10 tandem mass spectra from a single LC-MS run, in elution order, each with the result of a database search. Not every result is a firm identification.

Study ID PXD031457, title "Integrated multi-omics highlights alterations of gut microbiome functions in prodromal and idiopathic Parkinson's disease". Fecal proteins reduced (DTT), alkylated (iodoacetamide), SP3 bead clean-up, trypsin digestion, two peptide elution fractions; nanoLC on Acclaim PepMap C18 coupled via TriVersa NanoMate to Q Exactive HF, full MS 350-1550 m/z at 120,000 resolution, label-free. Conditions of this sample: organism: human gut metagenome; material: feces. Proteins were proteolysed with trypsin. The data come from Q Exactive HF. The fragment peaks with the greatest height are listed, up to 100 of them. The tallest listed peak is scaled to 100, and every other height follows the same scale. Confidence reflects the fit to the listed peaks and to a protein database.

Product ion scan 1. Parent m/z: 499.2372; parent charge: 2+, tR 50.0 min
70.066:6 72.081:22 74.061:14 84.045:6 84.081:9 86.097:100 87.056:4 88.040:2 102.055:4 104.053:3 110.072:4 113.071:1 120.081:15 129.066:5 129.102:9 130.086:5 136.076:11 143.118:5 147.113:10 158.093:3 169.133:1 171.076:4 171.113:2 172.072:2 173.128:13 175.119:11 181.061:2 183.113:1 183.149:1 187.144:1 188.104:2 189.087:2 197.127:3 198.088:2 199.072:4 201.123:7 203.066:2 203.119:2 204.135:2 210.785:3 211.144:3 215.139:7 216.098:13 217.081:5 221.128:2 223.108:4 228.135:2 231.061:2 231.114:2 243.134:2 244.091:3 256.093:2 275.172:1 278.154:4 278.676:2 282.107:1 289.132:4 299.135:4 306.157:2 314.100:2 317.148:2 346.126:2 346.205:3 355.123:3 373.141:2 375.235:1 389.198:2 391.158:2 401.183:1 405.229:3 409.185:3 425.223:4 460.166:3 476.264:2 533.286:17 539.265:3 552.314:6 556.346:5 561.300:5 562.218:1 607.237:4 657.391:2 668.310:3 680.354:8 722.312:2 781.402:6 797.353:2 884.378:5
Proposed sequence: ISEENFMK
Confidence: almost certain, 98%
Competing matches: -
What each peak is:
84.05	immonium E-18
84.08	immonium K-17
86.10	immonium L/I
87.06	immonium N
102.06	immonium E
104.05	immonium M
120.08	immonium F
129.10	y(1)-18
130.09	y(1)-17
147.11	y(1)
173.13	a(2)
183.11	b(2)-18
201.12	b(2)
278.15	y(2)
346.13	int SEE
425.22	y(3)
460.17	int SEEN
539.27	y(4)
668.31	y(5)
797.35	y(6)
884.38	y(7)
Probably mixed in: TNTFGAVMR, 2+, precursor 498.75. Ions: y(1) 175.12, b(2) 216.10, b(3) 317.15, y(3) 405.23, y(4) 476.26, y(5) 533.29, y(6) 680.35, y(7) 781.40

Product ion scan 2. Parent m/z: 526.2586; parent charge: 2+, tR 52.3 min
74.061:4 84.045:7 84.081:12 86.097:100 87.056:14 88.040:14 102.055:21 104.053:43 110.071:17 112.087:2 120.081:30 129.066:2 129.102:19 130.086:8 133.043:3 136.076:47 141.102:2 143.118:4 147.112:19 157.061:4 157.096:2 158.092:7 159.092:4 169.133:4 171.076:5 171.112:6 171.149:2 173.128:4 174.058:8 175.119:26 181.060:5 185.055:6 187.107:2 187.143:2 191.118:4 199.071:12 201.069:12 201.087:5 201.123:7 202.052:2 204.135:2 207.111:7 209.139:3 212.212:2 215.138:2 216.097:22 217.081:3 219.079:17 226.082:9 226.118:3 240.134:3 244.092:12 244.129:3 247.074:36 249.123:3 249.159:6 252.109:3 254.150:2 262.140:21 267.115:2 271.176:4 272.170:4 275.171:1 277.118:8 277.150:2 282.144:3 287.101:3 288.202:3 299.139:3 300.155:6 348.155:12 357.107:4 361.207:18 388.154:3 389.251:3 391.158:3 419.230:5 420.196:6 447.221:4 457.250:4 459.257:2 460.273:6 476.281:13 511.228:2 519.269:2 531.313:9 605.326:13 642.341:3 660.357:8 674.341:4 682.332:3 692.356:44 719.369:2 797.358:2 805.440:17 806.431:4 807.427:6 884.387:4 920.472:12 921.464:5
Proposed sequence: MDISSTEIR
Confidence: highly likely, 90%
Competing matches: -
What each peak is:
74.06	immonium T
84.05	immonium E-18
86.10	immonium L/I
88.04	immonium D
102.06	immonium E
104.05	immonium M
112.09	immonium R-17
158.09	y(1)-17
175.12	y(1)
219.08	a(2)
247.07	b(2)
271.18	y(2)-17
288.20	y(2)
605.33	y(5)
674.34	y(6)-18
692.36	y(6)
805.44	y(7)
920.47	y(8)
Probably mixed in: NEFEAVVDK, 2+, precursor 525.76. Ions: y(1) 147.11, b(2) 244.09, y(2) 262.14, y(3) 361.21, b(3) 391.16, y(4) 460.27, y(5) 531.31, y(6) 660.36, y(7) 807.43

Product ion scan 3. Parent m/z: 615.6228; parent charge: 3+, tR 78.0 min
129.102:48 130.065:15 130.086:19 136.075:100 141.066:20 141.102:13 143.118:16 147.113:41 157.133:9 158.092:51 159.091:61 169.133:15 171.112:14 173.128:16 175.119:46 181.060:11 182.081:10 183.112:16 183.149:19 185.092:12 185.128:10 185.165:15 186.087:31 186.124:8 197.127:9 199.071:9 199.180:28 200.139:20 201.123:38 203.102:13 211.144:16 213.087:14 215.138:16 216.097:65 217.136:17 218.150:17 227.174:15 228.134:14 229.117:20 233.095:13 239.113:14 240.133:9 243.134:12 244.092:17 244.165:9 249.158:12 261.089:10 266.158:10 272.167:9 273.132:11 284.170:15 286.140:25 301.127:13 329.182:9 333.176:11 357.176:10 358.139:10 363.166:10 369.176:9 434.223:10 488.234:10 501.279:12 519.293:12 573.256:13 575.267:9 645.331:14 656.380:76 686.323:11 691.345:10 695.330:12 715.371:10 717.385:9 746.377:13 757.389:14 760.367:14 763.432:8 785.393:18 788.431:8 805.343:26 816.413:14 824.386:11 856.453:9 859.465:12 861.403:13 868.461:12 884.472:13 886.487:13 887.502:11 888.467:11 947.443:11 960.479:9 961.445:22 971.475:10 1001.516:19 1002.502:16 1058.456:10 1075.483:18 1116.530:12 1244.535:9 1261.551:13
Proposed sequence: NAGDLIWNGVDENYHK
Confidence: almost certain, 98%
Competing matches: -
What each peak is:
129.10	y(1)-18
130.09	y(1)-17
136.08	immonium Y
147.11	y(1)
158.09	a(2)
159.09	immonium W
186.09	b(2)
244.09	int AGD
266.16	y(2)-18
284.17	y(2)
286.14	int GDL
357.18	int AGDL
358.14	b(4)
805.34	y(6)
961.45	y(8)
1058.46	y(9)-17
1075.48	y(9)
1244.54	y(10)-17
1261.55	y(10)

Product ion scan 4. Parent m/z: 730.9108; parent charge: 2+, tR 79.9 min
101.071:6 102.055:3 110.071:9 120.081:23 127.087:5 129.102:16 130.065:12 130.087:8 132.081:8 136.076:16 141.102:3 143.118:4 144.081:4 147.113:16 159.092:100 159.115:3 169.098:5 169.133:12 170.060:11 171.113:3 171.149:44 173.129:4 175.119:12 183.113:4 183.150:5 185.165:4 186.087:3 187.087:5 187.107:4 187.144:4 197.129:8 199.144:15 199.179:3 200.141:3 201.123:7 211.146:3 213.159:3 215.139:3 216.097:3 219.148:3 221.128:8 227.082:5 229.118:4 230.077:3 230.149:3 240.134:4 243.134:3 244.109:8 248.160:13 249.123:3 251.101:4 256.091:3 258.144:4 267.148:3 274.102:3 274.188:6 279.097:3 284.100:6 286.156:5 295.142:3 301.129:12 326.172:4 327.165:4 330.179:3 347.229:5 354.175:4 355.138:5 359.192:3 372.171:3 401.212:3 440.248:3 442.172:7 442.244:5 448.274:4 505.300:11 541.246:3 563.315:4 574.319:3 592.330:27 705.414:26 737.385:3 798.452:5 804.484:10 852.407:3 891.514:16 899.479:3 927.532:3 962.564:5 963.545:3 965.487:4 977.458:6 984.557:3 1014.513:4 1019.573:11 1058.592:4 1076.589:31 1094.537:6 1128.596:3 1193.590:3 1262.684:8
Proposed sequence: unidentified

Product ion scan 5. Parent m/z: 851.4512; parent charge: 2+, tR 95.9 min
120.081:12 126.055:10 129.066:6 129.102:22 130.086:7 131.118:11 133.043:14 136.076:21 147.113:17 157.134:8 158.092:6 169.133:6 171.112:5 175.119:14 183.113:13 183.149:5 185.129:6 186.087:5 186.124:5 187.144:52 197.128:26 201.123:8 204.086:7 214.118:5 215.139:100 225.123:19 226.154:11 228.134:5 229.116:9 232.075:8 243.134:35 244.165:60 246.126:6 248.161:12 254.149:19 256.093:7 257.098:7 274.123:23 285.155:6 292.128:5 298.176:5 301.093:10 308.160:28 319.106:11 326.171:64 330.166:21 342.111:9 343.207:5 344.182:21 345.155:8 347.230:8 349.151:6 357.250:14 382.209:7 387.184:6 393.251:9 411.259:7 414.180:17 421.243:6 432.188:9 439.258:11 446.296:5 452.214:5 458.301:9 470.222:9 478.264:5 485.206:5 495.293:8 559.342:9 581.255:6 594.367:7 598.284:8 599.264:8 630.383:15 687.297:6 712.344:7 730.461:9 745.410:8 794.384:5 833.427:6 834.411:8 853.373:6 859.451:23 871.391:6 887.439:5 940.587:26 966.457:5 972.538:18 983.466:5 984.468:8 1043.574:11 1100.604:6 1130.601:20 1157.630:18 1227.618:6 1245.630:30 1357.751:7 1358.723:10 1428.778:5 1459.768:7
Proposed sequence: IC[Carbamidomethyl]ASLGC[Carbamidomethyl]PLGNLVVTK
Confidence: highly likely, 90%
Competing matches: -
What each peak is:
129.10	y(1)-18
130.09	y(1)-17
133.04	immonium C(cam)
147.11	y(1)
246.13	a(2)
248.16	y(2)
274.12	b(2)
345.16	b(3)
347.23	y(3)
414.18	b(4)-18
432.19	b(4)
446.30	y(4)
940.59	y(9)
1100.60	y(10)
1157.63	y(11)
1357.75	y(13)
1428.78	y(14)

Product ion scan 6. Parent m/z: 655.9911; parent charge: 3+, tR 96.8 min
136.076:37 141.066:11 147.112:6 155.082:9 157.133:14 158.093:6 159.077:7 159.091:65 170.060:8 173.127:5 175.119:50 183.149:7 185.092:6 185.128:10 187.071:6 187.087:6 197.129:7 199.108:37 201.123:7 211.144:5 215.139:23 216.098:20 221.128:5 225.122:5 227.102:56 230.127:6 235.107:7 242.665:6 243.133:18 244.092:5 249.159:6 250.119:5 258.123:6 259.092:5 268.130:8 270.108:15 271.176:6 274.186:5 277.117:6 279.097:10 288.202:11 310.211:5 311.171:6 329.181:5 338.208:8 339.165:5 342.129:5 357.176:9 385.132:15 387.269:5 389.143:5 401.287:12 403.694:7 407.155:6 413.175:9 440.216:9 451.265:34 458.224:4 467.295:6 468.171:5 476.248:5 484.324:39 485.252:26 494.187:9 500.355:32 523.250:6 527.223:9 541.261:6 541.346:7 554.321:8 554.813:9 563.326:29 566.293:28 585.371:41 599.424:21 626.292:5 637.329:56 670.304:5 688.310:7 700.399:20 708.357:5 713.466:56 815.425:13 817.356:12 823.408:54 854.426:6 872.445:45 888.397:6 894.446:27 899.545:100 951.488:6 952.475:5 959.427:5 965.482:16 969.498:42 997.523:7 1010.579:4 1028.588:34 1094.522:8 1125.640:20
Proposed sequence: IAPSTATTEEAAWADYIR
Confidence: almost certain, 99%
Competing matches: -
What each peak is:
136.08	immonium Y
157.13	a(2)
158.09	y(1)-17
159.09	immonium W
175.12	y(1)
185.13	b(2)
271.18	y(2)-17
288.20	y(2)
357.18	int APST
403.69	y(6)-17^2
451.27	y(3)
458.22	int PSTAT
566.29	y(4)
637.33	y(5)
823.41	y(6)
854.43	b(9)-18
894.45	y(7)
965.48	y(8)
1094.52	y(9)
Probably mixed in: ELLSQYDFPGDDTPIVR, 3+, precursor 655.66. Ions: b(2) 243.13, y(2) 274.19, y(3) 387.27, y(4) 484.32, y(5) 585.37, y(6) 700.40, y(7) 815.43, y(8) 872.45, y(9) 969.50

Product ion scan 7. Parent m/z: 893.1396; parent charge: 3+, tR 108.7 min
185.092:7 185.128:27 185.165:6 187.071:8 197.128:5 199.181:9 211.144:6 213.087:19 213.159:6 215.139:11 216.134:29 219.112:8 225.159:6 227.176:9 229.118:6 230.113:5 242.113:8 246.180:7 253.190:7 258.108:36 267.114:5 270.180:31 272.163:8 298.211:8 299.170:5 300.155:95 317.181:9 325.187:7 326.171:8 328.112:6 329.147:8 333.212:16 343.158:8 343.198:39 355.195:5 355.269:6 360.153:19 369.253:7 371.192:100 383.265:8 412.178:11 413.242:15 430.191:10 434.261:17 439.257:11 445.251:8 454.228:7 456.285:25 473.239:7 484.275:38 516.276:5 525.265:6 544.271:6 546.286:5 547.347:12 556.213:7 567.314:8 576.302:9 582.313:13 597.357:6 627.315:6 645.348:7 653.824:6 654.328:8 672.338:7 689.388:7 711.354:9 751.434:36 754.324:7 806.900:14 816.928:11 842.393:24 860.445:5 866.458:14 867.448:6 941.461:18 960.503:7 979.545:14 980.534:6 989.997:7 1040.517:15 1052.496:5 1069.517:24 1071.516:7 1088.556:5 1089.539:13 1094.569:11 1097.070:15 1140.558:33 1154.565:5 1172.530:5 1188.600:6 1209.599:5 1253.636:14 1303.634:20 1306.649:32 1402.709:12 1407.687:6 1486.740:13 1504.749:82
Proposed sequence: none found

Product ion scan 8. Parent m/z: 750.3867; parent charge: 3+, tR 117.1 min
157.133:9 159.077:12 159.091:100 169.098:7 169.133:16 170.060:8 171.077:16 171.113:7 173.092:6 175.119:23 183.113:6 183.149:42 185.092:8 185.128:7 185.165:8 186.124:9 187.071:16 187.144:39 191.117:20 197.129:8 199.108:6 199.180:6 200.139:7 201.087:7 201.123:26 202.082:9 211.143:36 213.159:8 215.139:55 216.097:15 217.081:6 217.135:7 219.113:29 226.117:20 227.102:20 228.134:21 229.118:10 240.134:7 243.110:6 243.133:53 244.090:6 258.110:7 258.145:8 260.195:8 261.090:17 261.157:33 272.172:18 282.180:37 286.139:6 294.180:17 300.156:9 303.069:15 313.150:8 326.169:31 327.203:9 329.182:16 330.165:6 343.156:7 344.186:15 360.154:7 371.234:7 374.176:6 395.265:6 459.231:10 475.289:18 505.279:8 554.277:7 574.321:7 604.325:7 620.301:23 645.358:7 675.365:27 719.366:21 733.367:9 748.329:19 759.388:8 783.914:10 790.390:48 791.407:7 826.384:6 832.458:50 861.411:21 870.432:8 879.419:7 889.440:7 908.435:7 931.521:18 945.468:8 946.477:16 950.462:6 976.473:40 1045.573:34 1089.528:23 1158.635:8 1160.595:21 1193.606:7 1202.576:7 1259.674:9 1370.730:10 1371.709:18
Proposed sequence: YGNTSAATIPLALWDAESQLK
Confidence: highly likely, 90%
Competing matches: -
What each peak is:
159.09	immonium W
260.20	y(2)
282.18	int PLA
329.18	y(6)-18^2
360.15	int GNTS
371.23	y(3)-17
395.27	int IPLA
475.29	y(4)
604.33	y(5)
675.37	y(6)
748.33	b(8)-18
790.39	y(7)
861.41	b(9)-18
879.42	b(9)
976.47	b(10)
1160.60	b(12)
1370.73	y(12)

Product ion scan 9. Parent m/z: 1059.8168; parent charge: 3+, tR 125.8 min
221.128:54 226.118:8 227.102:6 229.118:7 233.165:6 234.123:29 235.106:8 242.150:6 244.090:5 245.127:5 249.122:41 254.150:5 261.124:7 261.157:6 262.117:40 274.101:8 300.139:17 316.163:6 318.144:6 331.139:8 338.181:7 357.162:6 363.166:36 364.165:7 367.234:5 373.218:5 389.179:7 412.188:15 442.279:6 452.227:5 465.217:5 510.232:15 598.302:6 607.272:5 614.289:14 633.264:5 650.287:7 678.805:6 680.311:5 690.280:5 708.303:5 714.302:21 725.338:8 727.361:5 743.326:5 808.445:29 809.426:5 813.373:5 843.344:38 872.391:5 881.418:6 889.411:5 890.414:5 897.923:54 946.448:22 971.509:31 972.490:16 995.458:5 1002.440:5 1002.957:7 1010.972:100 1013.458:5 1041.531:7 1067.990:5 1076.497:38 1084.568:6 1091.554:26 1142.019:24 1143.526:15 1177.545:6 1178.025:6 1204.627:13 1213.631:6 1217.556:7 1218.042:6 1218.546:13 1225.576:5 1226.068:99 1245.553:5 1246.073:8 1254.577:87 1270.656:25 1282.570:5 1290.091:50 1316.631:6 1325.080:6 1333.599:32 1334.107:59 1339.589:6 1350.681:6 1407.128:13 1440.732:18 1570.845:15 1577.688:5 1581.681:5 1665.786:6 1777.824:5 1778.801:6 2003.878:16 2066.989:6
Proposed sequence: none found

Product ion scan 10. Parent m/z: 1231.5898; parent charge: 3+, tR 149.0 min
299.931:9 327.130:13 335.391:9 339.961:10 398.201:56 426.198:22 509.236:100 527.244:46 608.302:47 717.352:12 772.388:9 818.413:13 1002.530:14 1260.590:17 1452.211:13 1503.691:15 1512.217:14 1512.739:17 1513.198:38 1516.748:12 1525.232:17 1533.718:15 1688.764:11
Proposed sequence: unassigned